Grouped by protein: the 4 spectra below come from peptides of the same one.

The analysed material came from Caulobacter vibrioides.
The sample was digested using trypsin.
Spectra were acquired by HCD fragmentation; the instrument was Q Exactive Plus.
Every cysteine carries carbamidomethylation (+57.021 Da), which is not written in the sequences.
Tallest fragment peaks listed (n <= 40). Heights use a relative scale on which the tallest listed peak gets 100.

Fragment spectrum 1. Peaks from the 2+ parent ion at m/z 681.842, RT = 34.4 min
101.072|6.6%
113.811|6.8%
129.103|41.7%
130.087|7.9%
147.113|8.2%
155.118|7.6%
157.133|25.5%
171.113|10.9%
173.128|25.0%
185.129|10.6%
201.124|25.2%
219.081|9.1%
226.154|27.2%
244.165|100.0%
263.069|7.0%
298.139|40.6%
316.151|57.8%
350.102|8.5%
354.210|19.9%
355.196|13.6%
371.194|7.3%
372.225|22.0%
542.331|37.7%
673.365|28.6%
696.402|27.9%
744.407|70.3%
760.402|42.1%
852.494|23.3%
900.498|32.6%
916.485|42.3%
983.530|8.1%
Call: LSDM[Oxidation]GVAMGLQPK
How sure: good, 90%
Competing matches: LSDMGVAM[Oxidation]GLQPK (speculative, 10%)
Marked peaks (best match): imm(Q) = 101.072, y1-H2O = 129.103, y1-NH3 = 130.087, y1 = 147.113, int. VA = 171.113, a2 = 173.128, b2 = 201.124, y2-H2O = 226.154, y2 = 244.165, int. DM[Oxidation] = 263.069, b3-H2O = 298.139, b3 = 316.151, int. SDM[Oxidation] = 350.102, y3-NH3 = 355.196, y3 = 372.225, y5 = 542.331, y6 = 673.365, y7 = 744.407, y9 = 900.498, y10-CH4SO = 983.530

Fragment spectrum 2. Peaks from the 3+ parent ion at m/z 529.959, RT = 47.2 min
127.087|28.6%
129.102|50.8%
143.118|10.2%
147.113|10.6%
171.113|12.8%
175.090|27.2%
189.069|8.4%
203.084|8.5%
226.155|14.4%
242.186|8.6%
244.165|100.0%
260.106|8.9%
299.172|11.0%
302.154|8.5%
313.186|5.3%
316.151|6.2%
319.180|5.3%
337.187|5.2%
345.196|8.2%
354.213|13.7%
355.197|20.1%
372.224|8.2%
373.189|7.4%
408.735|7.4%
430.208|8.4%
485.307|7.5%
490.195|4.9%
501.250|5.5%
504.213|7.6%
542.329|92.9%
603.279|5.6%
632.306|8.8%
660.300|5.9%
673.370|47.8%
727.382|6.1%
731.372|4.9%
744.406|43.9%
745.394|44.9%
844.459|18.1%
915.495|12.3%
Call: LKLSDMGVAMGLQPK
How sure: firm, 99%
Competing matches: none found
Marked peaks: y1-H2O = 129.102, int. VA-CO = 143.118, y1 = 147.113, int. VA = 171.113, int. AM-CO = 175.090, int. MG = 189.069, int. AM = 203.084, y2-H2O = 226.155, b2 = 242.186, y2 = 244.165, int. AMG = 260.106, int. GLQ = 299.172, int. VAM = 302.154, int. LSD = 316.151, y6++ = 337.187, y3-H2O = 354.213, y3-NH3 = 355.197, y3 = 372.224, int. AMGL = 373.189, int. MGLQ = 430.208, y4 = 485.307, y5 = 542.329, y6 = 673.370, b7-H2O = 727.382, y7 = 744.406, b7 = 745.394, b8 = 844.459, b9 = 915.495

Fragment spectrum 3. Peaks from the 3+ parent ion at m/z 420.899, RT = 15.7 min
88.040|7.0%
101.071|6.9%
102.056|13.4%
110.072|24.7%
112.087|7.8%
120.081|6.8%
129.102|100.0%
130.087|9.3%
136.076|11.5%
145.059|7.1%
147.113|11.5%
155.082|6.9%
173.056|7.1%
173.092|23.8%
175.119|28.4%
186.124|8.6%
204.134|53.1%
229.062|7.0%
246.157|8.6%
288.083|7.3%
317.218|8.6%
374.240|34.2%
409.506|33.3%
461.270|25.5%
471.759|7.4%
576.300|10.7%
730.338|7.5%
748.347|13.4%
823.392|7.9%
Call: IKTAVGDDSGLGK
How sure: firm, 99%
Competing matches: none found
Marked peaks: imm(D) = 88.040, y1-H2O = 129.102, y1-NH3 = 130.087, y1 = 147.113, y2-H2O = 186.124, y2 = 204.134, int. GDD = 288.083, y3 = 317.218, y4 = 374.240, y5 = 461.270, y6 = 576.300, y8-H2O = 730.338, y8 = 748.347

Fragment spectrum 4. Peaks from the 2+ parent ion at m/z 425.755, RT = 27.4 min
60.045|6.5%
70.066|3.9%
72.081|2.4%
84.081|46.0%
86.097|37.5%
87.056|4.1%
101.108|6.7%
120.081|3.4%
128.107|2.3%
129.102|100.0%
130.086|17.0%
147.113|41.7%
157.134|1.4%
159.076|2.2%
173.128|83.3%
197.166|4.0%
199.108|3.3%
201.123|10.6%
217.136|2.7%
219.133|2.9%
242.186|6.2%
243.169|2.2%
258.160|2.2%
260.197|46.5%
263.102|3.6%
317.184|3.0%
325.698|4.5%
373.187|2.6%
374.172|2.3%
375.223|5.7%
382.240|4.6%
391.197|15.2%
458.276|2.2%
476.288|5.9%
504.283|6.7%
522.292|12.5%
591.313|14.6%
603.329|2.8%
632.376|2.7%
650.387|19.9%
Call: SLKFDLK
How sure: firm, 99%
Competing matches: none found
Marked peaks: a1 = 60.045, imm(K-NH3) = 84.081, imm(L/I) = 86.097, imm(K) = 101.108, imm(F) = 120.081, y1-H2O = 129.102, y1-NH3 = 130.086, y1 = 147.113, a2 = 173.128, b2 = 201.123, y2-H2O = 242.186, y2-NH3 = 243.169, y2 = 260.197, int. FD = 263.102, y5-NH3++ = 317.184, y5++ = 325.698, y3 = 375.223, y6++ = 382.240, int. KFD = 391.197, b4-H2O = 458.276, b4 = 476.288, y4-H2O = 504.283, y4 = 522.292, b5 = 591.313, y5-H2O = 632.376, y5 = 650.387

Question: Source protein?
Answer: Nonspecific lipid-transfer protein (CCNA_02337, A0A0H3CBU0).

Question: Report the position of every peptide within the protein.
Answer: IKTAVGDDSGLGK (11-23), SLKFDLK (24-30), LKLSDMGVAMGLQPK (79-93), LSDMGVAMGLQPK (81-93).

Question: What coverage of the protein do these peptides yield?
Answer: The sequence coverage is 35 of 102 residues, equal to 34%.